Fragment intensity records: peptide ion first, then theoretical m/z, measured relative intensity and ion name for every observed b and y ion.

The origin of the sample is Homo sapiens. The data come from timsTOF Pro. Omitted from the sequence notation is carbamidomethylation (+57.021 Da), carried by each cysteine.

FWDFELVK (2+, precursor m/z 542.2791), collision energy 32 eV
334.15 (rel. 60) <b2>, 359.27 (rel. 20) <y3>, 449.18 (rel. 47) <b3>, 488.31 (rel. 67) <y4>,
635.38 (rel. 100) <y5>, 725.29 (rel. 10) <b5>, 750.40 (rel. 80) <y6>, 838.38 (rel. 12) <b6>,
936.48 (rel. 19) <y7>

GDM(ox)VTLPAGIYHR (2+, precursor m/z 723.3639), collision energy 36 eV
320.09 (rel. 50) <b3>, 520.21 (rel. 100) <b5>, 588.33 (rel. 38) <y4>, 633.29 (rel. 22) <b6>,
645.35 (rel. 41) <y5>, 716.38 (rel. 21) <y6>, 801.38 (rel. 56) <b8>, 813.44 (rel. 57) <y7>,
926.52 (rel. 40) <y8>, 1027.57 (rel. 44) <y9>, 1126.64 (rel. 41) <y10>, 1134.55 (rel. 55) <b11>,
1273.67 (rel. 46) <y11>

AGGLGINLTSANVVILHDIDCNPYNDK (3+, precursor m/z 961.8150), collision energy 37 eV
299.17 (rel. 52) <b4>, 356.19 (rel. 61) <b5>, 376.18 (rel. 88) <y3>, 469.28 (rel. 98) <b6>,
539.25 (rel. 49) <y4>, 583.32 (rel. 87) <b7>, 636.30 (rel. 63) <y5>, 695.79 (rel. 98) <y11^2>,
696.40 (rel. 75) <b8>, 797.45 (rel. 100) <b9>, 910.37 (rel. 15) <y7>, 930.02 (rel. 33) <b19^2>,
964.96 (rel. 85) <y16^2>, 1000.48 (rel. 30) <y17^2>, 1025.40 (rel. 63) <y8>, 1044.00 (rel. 75) <y18^2>,
1094.52 (rel. 73) <y19^2>, 1151.06 (rel. 87) <y20^2>, 1168.63 (rel. 69) <b13>, 1208.08 (rel. 73) <y21^2>,
1253.51 (rel. 15) <y10>, 1254.63 (rel. 100) <b24^2>, 1264.63 (rel. 63) <y22^2>, 1293.14 (rel. 70) <y23^2>,
1378.19 (rel. 66) <y25^2>, 1503.65 (rel. 87) <y12>

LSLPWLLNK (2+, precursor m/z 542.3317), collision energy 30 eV
261.16 (rel. 100) <y2>, 374.24 (rel. 41) <y3>, 487.32 (rel. 65) <y4>, 673.40 (rel. 66) <y5>,
770.46 (rel. 52) <y6>, 883.54 (rel. 68) <y7>, 970.57 (rel. 30) <y8>

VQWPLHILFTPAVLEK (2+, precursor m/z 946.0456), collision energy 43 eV
228.13 (rel. 69) <b2>, 276.16 (rel. 21) <y2>, 389.24 (rel. 67) <y3>, 414.21 (rel. 45) <b3>,
488.31 (rel. 36) <y4>, 511.27 (rel. 12) <b4>, 624.35 (rel. 44) <b5>, 656.40 (rel. 55) <y6>,
757.45 (rel. 100) <y7>, 761.41 (rel. 49) <b6>, 874.49 (rel. 65) <b7>, 904.51 (rel. 41) <y8>,
987.58 (rel. 34) <b8>, 1017.60 (rel. 44) <y9>, 1130.68 (rel. 11) <y10>, 1235.69 (rel. 44) <b10>,
1267.74 (rel. 64) <y11>, 1332.75 (rel. 11) <b11>

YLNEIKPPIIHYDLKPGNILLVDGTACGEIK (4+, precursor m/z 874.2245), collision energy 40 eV
260.20 (rel. 43) <y2>, 277.15 (rel. 63) <b2>, 339.17 (rel. 30) <y6^2>, 391.20 (rel. 100) <b3>,
446.26 (rel. 41) <y4>, 478.27 (rel. 43) <b8^2>, 520.24 (rel. 71) <b4>, 606.29 (rel. 49) <y5>,
633.32 (rel. 56) <b5>, 659.88 (rel. 49) <b11^2>, 677.33 (rel. 31) <y6>, 741.41 (rel. 47) <b12^2>,
761.42 (rel. 22) <b6>, 778.38 (rel. 42) <y7>, 780.41 (rel. 29) <y15^2>, 798.92 (rel. 50) <b13^2>,
828.93 (rel. 47) <y16^2>, 835.40 (rel. 63) <y8>, 855.47 (rel. 30) <b14^2>, 858.47 (rel. 54) <b7>,
919.51 (rel. 57) <b15^2>, 949.52 (rel. 20) <y18^2>, 950.42 (rel. 61) <y9>, 955.52 (rel. 36) <b8>,
1049.49 (rel. 40) <y10>, 1053.57 (rel. 26) <b18^2>, 1068.61 (rel. 20) <b9>, 1088.57 (rel. 39) <y20^2>,
1110.11 (rel. 29) <b19^2>, 1162.58 (rel. 29) <y11>, 1166.66 (rel. 67) <b20^2>, 1181.69 (rel. 32) <b10>,
1223.20 (rel. 40) <b21^2>, 1275.66 (rel. 43) <y12>, 1318.71 (rel. 27) <y24^2>, 1318.75 (rel. 20) <b11>,
1367.24 (rel. 16) <y25^2>

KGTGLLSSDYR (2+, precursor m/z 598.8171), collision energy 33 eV
287.17 (rel. 21) <b3>, 338.18 (rel. 100) <y2>, 344.19 (rel. 22) <b4>, 453.21 (rel. 30) <y3>,
457.28 (rel. 20) <b5>, 540.24 (rel. 15) <y4>, 570.36 (rel. 14) <b6>, 627.27 (rel. 43) <y5>,
657.39 (rel. 8) <b7>, 740.36 (rel. 42) <y6>, 853.44 (rel. 9) <y7>, 859.45 (rel. 45) <b9>,
910.46 (rel. 21) <y8>, 1011.51 (rel. 20) <y9>, 1068.53 (rel. 24) <y10>

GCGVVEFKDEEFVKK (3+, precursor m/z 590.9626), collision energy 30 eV
218.06 (rel. 18) <b2>, 275.08 (rel. 43) <b3>, 275.21 (rel. 17) <y2>, 374.15 (rel. 25) <b4>,
374.28 (rel. 26) <y3>, 473.22 (rel. 46) <b5>, 511.78 (rel. 31) <y8^2>, 521.34 (rel. 22) <y4>,
585.31 (rel. 39) <y9^2>, 602.26 (rel. 9) <b6>, 649.83 (rel. 37) <y10^2>, 650.39 (rel. 23) <y5>,
699.37 (rel. 54) <y11^2>, 748.90 (rel. 56) <y12^2>, 777.41 (rel. 100) <y13^2>, 779.43 (rel. 26) <y6>,
857.43 (rel. 29) <y14^2>, 877.42 (rel. 20) <b8>, 894.46 (rel. 33) <y7>, 1022.55 (rel. 35) <y8>,
1169.62 (rel. 20) <y9>, 1298.66 (rel. 8) <y10>

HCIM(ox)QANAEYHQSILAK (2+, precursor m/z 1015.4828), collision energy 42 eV
298.10 (rel. 40) <b2>, 331.23 (rel. 44) <y3>, 444.32 (rel. 100) <y4>, 531.35 (rel. 30) <y5>,
558.22 (rel. 58) <b4>, 659.41 (rel. 9) <y6>, 686.27 (rel. 41) <b5>, 796.47 (rel. 30) <y7>,
942.39 (rel. 32) <b8>, 959.53 (rel. 42) <y8>, 1071.43 (rel. 22) <b9>, 1344.69 (rel. 9) <y12>

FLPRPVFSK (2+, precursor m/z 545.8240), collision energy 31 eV
234.14 (rel. 23) <y2>, 261.16 (rel. 10) <b2>, 358.21 (rel. 5) <b3>, 381.21 (rel. 23) <y3>,
514.31 (rel. 6) <b4>, 577.33 (rel. 21) <y5>, 611.37 (rel. 6) <b5>, 710.43 (rel. 17) <b6>,
733.44 (rel. 6) <y6>, 830.49 (rel. 100) <y7>, 857.50 (rel. 19) <b7>, 943.57 (rel. 9) <y8>,
944.54 (rel. 12) <b8>

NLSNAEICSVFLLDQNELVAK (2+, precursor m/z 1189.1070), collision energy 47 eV
315.17 (rel. 61) <b3>, 317.22 (rel. 71) <y3>, 430.30 (rel. 100) <y4>, 500.25 (rel. 79) <b5>,
629.29 (rel. 36) <b6>, 673.39 (rel. 92) <y6>, 742.37 (rel. 39) <b7>, 801.45 (rel. 44) <y7>,
916.47 (rel. 33) <y8>, 1029.56 (rel. 58) <y9>, 1088.50 (rel. 20) <b10>, 1142.64 (rel. 41) <y10>,
1289.71 (rel. 38) <y11>, 1388.78 (rel. 38) <y12>, 1461.74 (rel. 83) <b13>, 1475.81 (rel. 76) <y13>

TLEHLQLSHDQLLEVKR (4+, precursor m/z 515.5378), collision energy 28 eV
303.21 (rel. 77) <y2>, 402.28 (rel. 63) <y3>, 443.28 (rel. 47) <y7^2>, 531.32 (rel. 92) <y4>,
569.32 (rel. 79) <y9^2>, 587.80 (rel. 100) <b10^2>, 612.84 (rel. 29) <y10^2>, 644.41 (rel. 43) <y5>,
651.83 (rel. 57) <b11^2>, 669.38 (rel. 59) <y11^2>, 733.41 (rel. 33) <y12^2>, 757.49 (rel. 48) <y6>,
764.91 (rel. 60) <b13^2>, 789.95 (rel. 47) <y13^2>, 885.55 (rel. 46) <y7>, 922.50 (rel. 31) <b8>,
1000.58 (rel. 12) <y8>

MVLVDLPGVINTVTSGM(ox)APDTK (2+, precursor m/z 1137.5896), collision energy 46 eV
231.12 (rel. 11) <b2>, 344.20 (rel. 24) <b3>, 443.27 (rel. 27) <b4>, 460.24 (rel. 28) <y4>,
531.28 (rel. 27) <y5>, 558.30 (rel. 42) <b5>, 671.38 (rel. 100) <b6>, 735.33 (rel. 20) <y7>,
822.37 (rel. 19) <y8>, 825.45 (rel. 24) <b8>, 923.41 (rel. 54) <y9>, 924.52 (rel. 24) <b9>,
1022.48 (rel. 31) <y10>, 1037.61 (rel. 19) <b10>, 1123.53 (rel. 10) <y11>, 1237.57 (rel. 12) <y12>,
1252.70 (rel. 23) <b12>, 1350.66 (rel. 17) <y13>, 1452.81 (rel. 14) <b14>, 1506.75 (rel. 19) <y15>,
1539.85 (rel. 4) <b15>, 1603.80 (rel. 22) <y16>

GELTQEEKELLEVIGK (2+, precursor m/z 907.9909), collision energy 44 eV
204.13 (rel. 22) <y2>, 300.16 (rel. 41) <b3>, 317.22 (rel. 64) <y3>, 401.20 (rel. 100) <b4>,
416.29 (rel. 29) <y4>, 529.26 (rel. 30) <b5>, 545.33 (rel. 28) <y5>, 658.30 (rel. 28) <b6>,
658.41 (rel. 35) <y6>, 771.50 (rel. 10) <y7>, 787.35 (rel. 16) <b7>, 900.54 (rel. 24) <y8>,
1028.64 (rel. 20) <y9>, 1044.48 (rel. 13) <b9>, 1157.57 (rel. 36) <b10>, 1157.68 (rel. 28) <y10>,
1270.65 (rel. 29) <b11>, 1286.72 (rel. 24) <y11>, 1399.70 (rel. 21) <b12>, 1611.85 (rel. 29) <b14>